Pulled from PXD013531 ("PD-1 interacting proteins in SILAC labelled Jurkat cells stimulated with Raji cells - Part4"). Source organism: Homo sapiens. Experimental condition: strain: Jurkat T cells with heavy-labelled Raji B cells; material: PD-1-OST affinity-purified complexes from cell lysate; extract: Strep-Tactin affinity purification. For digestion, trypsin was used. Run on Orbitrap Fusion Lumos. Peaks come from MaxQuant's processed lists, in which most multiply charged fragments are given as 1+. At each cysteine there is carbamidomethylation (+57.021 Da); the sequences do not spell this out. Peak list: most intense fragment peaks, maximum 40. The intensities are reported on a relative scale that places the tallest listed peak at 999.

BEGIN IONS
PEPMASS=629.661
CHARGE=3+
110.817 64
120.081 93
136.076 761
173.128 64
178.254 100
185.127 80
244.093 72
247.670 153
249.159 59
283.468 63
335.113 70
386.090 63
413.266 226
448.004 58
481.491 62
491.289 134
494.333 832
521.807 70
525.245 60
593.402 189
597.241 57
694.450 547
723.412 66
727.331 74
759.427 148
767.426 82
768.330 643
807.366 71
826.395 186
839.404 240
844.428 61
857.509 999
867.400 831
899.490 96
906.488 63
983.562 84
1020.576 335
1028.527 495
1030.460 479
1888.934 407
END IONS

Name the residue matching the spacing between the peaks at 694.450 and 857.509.
For a gap of 163.059, the match is tyrosine (Y), with residue mass 163.063.

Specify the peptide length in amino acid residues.
The peptide has 15 residues.

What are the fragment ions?
185.127 (y(1)) | 494.333 (y(4)) | 247.670 (y(4)²⁺) | 593.402 (y(5)) | 694.450 (y(6)) | 857.509 (y(7)) | 1020.576 (y(8)) | 525.245 (b(4)) | 768.330 (b(6)) | 867.400 (b(7)) | 1030.460 (b(8)) | 839.404 (a(7)) | 244.093 (internal EN) | 136.076 (imm(Y))

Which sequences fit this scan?
R[+10.0083]GWDENVYYTVPLVR[+10.0083]
Conf.: 0.99

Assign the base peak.
The annotation at m/z 857.509 is y(7), which stands for the last 7 residues (YTVPLVR), charge 1+.

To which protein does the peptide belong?
Protein NipSnap homolog 1 (NIPSNAP1, Q9BPW8), residues 254 to 268.

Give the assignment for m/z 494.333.
mz=494.333; ion=y(4); description=the last 4 residues (PLVR), charge 1+